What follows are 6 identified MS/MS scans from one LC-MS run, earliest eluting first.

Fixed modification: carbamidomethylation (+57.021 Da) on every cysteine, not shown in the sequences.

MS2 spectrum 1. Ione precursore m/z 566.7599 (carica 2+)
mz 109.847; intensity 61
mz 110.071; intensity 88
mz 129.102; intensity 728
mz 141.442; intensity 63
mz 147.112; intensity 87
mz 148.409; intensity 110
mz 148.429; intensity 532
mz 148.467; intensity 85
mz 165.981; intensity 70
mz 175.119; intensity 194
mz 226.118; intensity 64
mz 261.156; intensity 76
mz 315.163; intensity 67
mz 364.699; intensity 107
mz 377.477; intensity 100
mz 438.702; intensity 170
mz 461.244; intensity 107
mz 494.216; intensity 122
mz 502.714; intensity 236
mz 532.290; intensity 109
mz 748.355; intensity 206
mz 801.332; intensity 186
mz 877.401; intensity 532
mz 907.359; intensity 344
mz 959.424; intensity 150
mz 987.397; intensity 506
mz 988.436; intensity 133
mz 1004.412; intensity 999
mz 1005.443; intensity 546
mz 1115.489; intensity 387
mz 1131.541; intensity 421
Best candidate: KPSDEDEANK (confidence 99%)
Precursor mass error: +0.8 ppm; Source protein: Uncharacterized protein (g.15511, A0A1B6GPT9); Residues: 42-51
Labelled peaks:
129.102	y1-H2O
147.112	y1
261.156	y2
315.163	y3-NH3
461.244	y4
502.714	y9²⁺
801.332	b7
907.359	y8
987.397	y9-NH3
1004.412	y9

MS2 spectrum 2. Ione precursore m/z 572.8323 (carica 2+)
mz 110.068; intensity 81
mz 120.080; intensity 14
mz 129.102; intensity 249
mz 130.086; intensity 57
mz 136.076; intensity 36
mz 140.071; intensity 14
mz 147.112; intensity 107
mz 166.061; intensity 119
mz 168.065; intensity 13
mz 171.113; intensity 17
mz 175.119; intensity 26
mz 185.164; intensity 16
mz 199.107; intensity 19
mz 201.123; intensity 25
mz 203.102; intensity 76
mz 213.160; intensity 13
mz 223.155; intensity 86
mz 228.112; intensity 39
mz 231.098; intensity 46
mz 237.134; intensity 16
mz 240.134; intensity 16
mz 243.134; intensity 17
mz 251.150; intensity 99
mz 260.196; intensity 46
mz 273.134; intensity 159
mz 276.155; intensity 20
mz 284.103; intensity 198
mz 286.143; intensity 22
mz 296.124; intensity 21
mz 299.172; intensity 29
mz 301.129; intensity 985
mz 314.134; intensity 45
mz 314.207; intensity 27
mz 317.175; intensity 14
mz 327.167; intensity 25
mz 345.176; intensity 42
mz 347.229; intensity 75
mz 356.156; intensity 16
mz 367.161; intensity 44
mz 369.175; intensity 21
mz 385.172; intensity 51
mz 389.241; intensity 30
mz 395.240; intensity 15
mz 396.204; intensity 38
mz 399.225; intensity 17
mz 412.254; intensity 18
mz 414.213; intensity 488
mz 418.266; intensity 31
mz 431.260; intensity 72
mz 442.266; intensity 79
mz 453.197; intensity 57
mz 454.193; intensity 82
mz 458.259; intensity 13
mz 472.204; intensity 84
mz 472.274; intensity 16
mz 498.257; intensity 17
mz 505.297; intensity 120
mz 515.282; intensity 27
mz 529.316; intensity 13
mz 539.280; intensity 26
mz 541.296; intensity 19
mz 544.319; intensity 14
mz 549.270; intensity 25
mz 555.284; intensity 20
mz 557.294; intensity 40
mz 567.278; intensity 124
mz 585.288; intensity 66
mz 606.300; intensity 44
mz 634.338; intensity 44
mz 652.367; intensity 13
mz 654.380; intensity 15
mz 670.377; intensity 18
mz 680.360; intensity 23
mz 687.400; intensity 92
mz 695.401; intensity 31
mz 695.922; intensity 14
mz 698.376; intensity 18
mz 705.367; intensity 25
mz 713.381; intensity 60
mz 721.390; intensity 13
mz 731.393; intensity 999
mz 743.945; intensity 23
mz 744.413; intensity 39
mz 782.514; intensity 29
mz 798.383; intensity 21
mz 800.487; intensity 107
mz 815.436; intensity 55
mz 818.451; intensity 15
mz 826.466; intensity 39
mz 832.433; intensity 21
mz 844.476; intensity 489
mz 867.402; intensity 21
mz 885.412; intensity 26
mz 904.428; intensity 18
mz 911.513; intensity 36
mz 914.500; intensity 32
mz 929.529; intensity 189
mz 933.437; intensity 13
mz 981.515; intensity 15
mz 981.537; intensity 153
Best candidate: SKELLGQLEK (confidence 90%)
Precursor mass error: +0.1 ppm; Source protein: (S)-3-amino-2-methylpropionate transaminase (g.39442, A0A1B6FKA1); Residues: 53-62
Labelled peaks:
129.102	y1-H2O
130.086	y1-NH3
147.112	y1
199.107	b2-NH3
276.155	y2
327.167	b3-H2O
345.176	b3
389.241	y3
458.259	b4
529.316	y9²⁺
557.294	y5-NH3
670.377	y6-NH3
687.400	y6
800.487	y7
911.513	y8-H2O
929.529	y8
981.515	b9-NH3

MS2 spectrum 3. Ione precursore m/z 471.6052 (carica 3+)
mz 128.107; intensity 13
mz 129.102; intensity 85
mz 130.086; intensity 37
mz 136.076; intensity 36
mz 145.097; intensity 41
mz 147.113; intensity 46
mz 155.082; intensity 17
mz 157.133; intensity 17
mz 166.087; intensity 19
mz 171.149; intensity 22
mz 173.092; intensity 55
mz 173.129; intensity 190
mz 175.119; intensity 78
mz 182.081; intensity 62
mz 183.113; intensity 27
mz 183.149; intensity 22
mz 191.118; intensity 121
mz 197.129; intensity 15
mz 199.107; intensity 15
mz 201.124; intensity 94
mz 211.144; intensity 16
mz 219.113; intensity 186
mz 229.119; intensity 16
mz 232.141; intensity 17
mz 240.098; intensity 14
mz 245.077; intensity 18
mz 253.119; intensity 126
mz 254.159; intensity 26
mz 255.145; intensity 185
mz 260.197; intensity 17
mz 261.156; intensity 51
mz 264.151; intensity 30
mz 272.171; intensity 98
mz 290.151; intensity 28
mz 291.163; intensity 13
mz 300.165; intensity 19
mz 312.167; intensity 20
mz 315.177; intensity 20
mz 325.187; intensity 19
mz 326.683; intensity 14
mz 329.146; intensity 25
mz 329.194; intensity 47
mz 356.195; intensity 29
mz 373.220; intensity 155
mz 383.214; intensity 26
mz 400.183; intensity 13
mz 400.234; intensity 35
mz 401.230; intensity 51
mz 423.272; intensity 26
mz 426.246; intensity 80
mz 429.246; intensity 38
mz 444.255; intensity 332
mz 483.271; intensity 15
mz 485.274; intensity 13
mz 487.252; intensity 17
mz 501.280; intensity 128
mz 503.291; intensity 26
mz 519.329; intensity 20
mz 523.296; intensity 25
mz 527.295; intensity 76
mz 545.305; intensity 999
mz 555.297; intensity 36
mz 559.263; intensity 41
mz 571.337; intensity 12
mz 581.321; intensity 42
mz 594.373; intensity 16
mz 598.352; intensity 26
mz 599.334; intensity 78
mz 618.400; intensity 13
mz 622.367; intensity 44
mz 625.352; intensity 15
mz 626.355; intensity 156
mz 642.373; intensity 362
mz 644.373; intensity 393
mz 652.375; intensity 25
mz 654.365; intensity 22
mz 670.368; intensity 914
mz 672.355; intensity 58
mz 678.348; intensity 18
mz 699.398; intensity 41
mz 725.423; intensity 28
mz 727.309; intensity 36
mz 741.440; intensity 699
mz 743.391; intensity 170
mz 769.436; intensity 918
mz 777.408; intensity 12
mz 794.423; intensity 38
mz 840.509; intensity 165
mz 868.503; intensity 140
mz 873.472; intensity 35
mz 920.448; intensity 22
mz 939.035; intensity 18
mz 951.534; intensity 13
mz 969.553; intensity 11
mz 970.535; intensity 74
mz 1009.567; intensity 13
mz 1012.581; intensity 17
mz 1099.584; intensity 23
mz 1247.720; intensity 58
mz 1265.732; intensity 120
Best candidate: FPRPTAVVTATPR (confidence 99%)
Precursor mass error: +0.1 ppm; Source protein: Uncharacterized protein (g.23122, A0A1B6FGV6); Residues: 159-171
Labelled peaks:
145.097	internal TA-CO
155.082	internal TA-H2O
173.092	internal TA
173.129	internal VT-CO
175.119	y1
183.113	internal VT-H2O
199.107	internal PT
201.124	internal VT
254.159	y2-H2O
255.145	y2-NH3
264.151	y5-H2O²⁺
272.171	y2
291.163	b5-H2O²⁺
326.683	b6-H2O²⁺
356.195	y3-NH3
373.220	y3
401.230	b3
426.246	y4-H2O
444.255	y4
523.296	internal PRPTA
527.295	y5-H2O
545.305	y5
571.337	a5
581.321	b5-H2O
599.334	b5
622.367	internal PRPTAV
642.373	a6
644.373	y6
670.368	b6
741.440	a7
769.436	b7
840.509	a8
868.503	b8
951.534	b9-H2O
969.553	b9
1012.581	y10
1247.720	y12-H2O
1265.732	y12

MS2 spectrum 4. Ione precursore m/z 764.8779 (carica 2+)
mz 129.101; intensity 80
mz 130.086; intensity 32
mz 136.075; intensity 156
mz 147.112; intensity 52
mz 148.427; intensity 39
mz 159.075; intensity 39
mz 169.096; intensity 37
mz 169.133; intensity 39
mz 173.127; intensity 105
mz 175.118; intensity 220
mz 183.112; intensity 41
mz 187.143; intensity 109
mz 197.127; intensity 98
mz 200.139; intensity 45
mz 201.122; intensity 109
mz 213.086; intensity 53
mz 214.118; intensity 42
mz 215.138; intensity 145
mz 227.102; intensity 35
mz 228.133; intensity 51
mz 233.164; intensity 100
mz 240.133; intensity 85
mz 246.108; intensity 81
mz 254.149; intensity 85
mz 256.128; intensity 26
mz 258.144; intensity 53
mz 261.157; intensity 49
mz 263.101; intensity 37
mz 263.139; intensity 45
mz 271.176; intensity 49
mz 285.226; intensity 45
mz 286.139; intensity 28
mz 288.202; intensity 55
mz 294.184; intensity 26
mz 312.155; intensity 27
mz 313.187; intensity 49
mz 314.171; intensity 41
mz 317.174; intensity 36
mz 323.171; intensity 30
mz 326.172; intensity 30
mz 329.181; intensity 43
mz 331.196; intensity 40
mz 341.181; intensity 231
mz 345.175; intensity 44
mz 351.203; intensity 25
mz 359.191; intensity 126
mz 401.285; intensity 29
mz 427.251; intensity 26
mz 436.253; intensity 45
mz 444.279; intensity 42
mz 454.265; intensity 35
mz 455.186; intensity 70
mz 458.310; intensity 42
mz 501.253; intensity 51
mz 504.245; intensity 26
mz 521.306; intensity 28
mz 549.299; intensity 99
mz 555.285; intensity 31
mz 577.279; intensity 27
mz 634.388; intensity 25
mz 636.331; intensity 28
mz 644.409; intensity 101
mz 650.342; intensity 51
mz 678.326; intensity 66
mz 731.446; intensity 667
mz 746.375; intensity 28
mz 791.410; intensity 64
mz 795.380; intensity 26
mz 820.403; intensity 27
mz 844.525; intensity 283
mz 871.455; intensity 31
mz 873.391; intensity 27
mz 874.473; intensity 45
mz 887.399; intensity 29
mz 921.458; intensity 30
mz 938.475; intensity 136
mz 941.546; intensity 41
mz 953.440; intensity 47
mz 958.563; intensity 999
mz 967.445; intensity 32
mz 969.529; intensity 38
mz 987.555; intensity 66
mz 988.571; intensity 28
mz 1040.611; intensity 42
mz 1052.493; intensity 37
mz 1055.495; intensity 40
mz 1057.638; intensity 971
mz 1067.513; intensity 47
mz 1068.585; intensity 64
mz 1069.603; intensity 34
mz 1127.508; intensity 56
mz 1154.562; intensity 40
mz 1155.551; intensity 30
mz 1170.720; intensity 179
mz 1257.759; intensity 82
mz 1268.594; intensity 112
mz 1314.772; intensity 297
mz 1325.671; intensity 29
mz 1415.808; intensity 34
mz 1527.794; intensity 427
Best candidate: FLNSEFLTECLR (confidence 90%)
Precursor mass error: +1.4 ppm; Source protein: CHK kinase-like domain-containing protein (g.9807, A0A1B6GP29); Residues: 13-24
Labelled peaks:
175.118	y1
233.164	a2
261.157	b2
271.176	y2-NH3
288.202	y2
577.279	y4
678.326	y5
791.410	y6
921.458	y7-NH3
938.475	y7
1067.513	y8
1154.562	y9
1268.594	y10

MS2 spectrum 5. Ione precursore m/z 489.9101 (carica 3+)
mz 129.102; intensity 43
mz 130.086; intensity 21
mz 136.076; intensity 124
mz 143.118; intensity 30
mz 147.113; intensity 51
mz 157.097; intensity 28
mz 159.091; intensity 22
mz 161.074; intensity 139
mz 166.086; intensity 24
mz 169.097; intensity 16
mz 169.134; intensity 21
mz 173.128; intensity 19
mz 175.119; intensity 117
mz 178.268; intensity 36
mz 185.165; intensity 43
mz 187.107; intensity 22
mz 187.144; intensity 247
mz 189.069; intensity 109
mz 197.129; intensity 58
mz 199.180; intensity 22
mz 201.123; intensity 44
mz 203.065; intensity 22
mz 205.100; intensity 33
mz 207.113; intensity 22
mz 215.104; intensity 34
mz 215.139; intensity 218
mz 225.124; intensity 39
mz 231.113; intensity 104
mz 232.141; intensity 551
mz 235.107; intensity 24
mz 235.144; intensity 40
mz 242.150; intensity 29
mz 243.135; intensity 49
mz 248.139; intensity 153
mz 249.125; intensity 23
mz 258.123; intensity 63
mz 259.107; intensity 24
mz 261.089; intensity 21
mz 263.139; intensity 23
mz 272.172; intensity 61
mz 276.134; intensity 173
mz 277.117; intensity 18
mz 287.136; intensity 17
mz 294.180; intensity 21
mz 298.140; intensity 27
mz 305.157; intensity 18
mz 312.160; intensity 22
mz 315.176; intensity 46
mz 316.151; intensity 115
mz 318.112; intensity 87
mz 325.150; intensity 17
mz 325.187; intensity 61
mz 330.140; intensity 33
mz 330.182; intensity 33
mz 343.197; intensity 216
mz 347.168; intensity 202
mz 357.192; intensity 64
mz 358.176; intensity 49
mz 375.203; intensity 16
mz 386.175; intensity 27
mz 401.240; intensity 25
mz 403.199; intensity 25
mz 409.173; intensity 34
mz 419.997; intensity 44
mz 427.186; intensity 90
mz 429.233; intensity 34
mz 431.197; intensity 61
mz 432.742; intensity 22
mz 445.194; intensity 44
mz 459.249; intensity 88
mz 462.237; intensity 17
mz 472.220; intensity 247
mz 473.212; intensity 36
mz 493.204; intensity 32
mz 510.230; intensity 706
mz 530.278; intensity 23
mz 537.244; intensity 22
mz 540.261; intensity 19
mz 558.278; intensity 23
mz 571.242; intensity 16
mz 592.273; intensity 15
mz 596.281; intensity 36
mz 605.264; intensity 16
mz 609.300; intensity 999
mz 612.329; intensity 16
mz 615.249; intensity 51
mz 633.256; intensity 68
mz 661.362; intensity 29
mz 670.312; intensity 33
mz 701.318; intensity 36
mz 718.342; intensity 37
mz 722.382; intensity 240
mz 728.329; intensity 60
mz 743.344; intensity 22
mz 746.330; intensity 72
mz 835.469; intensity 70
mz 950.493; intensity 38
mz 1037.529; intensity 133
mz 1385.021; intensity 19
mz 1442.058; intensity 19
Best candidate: GMELSDLIVYDGR (confidence 99%)
Precursor mass error: +0.6 ppm
Labelled peaks:
136.076	imm(Y)
161.074	a2
173.128	internal LS-CO
175.119	y1
189.069	b2
201.123	internal LS
203.065	internal SD
215.139	internal EL-CO
225.124	internal EL-H2O
232.141	y2
235.144	internal VY-CO
243.135	internal EL
261.089	internal ME
263.139	internal VY
298.140	internal LSD-H2O
305.157	y5²⁺
316.151	internal LSD
318.112	b3
330.140	y3-NH3
347.168	y3
403.199	a4
429.233	internal LSDL
431.197	b4
445.194	internal ELSD
493.204	y4-NH3
510.230	y4
592.273	y5-NH3
605.264	a6
609.300	y5
615.249	b6-H2O
633.256	b6
722.382	y6
728.329	b7-H2O
835.469	y7
950.493	y8
1037.529	y9

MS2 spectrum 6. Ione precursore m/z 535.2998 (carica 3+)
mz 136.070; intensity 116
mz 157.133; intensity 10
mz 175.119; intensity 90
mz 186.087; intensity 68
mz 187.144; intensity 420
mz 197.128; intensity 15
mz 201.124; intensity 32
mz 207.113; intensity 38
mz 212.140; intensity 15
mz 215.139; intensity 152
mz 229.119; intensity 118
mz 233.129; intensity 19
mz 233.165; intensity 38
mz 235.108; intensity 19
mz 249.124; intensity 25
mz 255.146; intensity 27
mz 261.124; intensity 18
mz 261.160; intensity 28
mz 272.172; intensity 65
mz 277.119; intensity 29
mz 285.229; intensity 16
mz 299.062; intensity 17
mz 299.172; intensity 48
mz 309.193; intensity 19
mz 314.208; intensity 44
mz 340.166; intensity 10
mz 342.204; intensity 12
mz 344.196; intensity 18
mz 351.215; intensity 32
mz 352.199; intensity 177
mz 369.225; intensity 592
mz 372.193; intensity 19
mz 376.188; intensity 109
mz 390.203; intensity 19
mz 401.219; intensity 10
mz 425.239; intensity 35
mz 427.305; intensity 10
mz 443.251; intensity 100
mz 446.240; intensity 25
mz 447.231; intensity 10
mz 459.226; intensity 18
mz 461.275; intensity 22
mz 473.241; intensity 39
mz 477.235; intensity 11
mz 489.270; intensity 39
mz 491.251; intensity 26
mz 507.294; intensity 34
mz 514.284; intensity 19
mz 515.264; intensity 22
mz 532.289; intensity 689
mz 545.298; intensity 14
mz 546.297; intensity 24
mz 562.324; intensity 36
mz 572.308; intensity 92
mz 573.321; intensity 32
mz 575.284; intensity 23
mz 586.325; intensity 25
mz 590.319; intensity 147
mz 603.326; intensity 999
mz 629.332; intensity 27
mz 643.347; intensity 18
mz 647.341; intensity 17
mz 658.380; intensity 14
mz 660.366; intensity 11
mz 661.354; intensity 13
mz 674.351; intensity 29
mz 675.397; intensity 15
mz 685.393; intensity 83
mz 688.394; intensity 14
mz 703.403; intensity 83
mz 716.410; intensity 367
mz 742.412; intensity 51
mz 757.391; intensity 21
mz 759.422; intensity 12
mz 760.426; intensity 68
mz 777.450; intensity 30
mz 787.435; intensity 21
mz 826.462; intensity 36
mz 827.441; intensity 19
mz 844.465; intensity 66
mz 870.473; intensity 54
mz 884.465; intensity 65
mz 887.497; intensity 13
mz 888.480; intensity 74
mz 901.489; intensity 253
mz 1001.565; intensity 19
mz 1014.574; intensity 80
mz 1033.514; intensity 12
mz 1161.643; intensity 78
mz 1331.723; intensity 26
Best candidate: TIVEFLGQIAYPPR (confidence 99%)
Precursor mass error: +0.4 ppm; Source protein: Cytosol aminopeptidase (g.22071, A0A1B6F9Z0); Residues: 527-540
Labelled peaks:
175.119	y1
186.087	internal GQ
187.144	a2
197.128	b2-H2O
201.124	internal VE-CO
207.113	internal AY-CO
215.139	b2
229.119	internal VE
233.129	internal YP-CO
233.165	internal FL-CO
235.108	internal AY
249.124	internal EF-CO
255.146	y2-NH3
261.124	internal YP
261.160	internal FL
272.172	y2
277.119	internal EF
299.172	internal LGQ
314.208	b3
342.204	internal IVE
351.215	y3-H2O
352.199	y3-NH3
369.225	y3
372.193	internal EFL-H2O
376.188	internal VEF
390.203	internal EFL
425.239	b4-H2O
443.251	b4
446.240	internal FLGQ
489.270	internal IVEF
515.264	y4-NH3
532.289	y4
562.324	a5
572.308	b5-H2O
590.319	b5
603.326	y5
685.393	b6-H2O
703.403	b6
716.410	y6
742.412	b7-H2O
760.426	b7
827.441	y7-NH3
844.465	y7
870.473	b8-H2O
884.465	y8-NH3
888.480	b8
901.489	y8
1001.565	b9
1014.574	y9
1161.643	y10

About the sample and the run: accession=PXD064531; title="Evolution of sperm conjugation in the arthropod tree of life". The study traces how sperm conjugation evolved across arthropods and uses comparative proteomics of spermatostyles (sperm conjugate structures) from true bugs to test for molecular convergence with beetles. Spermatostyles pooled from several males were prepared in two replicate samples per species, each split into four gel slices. Sample conditions: organism: Cuerna striata; material: spermatostyles (pooled from several males); extract: SDS-PAGE gel slice, in-gel tryptic digest; fraction: gel slice 3. Digestion was done with trypsin. Instrument for these spectra: Orbitrap Fusion Lumos.